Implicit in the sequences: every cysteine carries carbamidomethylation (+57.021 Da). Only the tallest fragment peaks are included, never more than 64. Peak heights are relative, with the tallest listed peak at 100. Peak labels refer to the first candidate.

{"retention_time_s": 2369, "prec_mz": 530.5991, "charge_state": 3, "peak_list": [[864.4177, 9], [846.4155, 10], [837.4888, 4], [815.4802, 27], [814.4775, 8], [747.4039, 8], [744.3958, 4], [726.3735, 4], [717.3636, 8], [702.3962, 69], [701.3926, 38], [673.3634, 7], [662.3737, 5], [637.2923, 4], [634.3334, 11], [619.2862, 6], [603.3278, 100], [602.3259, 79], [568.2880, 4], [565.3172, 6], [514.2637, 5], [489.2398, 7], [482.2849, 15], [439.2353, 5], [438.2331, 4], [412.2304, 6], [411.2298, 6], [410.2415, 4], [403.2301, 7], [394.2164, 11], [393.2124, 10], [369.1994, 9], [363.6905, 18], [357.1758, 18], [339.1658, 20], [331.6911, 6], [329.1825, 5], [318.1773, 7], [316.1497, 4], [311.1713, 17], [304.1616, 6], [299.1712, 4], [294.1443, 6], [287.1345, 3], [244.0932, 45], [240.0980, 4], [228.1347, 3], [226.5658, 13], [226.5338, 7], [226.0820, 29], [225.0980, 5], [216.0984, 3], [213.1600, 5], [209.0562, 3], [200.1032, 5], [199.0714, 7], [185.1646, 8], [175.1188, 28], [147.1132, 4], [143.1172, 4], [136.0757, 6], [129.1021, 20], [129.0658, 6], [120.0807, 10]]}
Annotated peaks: 175.1188 [y1 +R] | 369.1994 [y3 +GH] | 482.2849 [y4 +L] | 726.3735 [y6 +PM(ox)] | 363.6905 [y6(2+)] | 637.2923 [b5] | 864.4177 [b7 +LN] | 565.3172 [y5-CH4SO] | 662.3737 [y6-CH4SO] | 331.6911 [y6-CH4SO(2+)] | 240.0980 [b2-H2O] | 619.2862 [b5-H2O] | 846.4155 [b7-H2O]
Likeliest peptide: EQLHELNPM(ox)LGHR
Match probability: 60%
Lower-ranked matches: anything else (40%)
Observed mass: 1588.775 Da

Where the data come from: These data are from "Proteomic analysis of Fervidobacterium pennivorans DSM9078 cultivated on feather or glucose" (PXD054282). The biological material was derived from Fervidobacterium pennivorans DSM 9078. Conditions of this sample: strain: DSM 9078; genome: CP003260. The peptides come from proteins digested with trypsin. The experiment used Orbitrap Exploris 480 as its mass spectrometer.